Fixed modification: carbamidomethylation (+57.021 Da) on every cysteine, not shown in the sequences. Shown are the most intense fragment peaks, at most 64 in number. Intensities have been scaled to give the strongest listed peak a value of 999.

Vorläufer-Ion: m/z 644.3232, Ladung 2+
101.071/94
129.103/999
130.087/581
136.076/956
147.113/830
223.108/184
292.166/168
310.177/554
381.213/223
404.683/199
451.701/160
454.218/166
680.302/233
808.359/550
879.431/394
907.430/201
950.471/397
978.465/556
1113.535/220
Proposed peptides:
1. SYRSGEQVAYK (near certain, 99%)
Modified residues: none | Mass error: +4.9 ppm | Matched intensity: 95% | Cleavages seen: 5 of 10 | Precursor neutral mass: 1286.632 Da | Specificity: one end was not made by the enzyme | Order taken from the database: S1-E6
Peak labels:
| m/z | ion |
|---|---|
| 101.071 | immonium Q |
| 129.103 | y1-H2O |
| 130.087 | y1-NH3 |
| 136.076 | immonium Y |
| 147.113 | y1 |
| 223.108 | a2 |
| 292.166 | y2-H2O |
| 310.177 | y2 |
| 381.213 | y3 |
| 404.683 | b7^2 |
| 454.218 | b8^2 |
| 680.302 | b6 |
| 808.359 | b7 |
| 879.431 | a8 |
| 907.430 | b8 |
| 950.471 | a9 |
| 978.465 | b9 |

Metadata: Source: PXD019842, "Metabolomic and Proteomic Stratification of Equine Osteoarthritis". Material from Equus caballus was analysed. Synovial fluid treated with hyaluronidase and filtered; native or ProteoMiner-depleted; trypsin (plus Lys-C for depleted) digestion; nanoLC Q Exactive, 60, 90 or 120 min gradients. Sample conditions: material: synovial fluid; extract: ProteoMiner depleted. Digest: trypsin. The spectra were recorded on Q Exactive.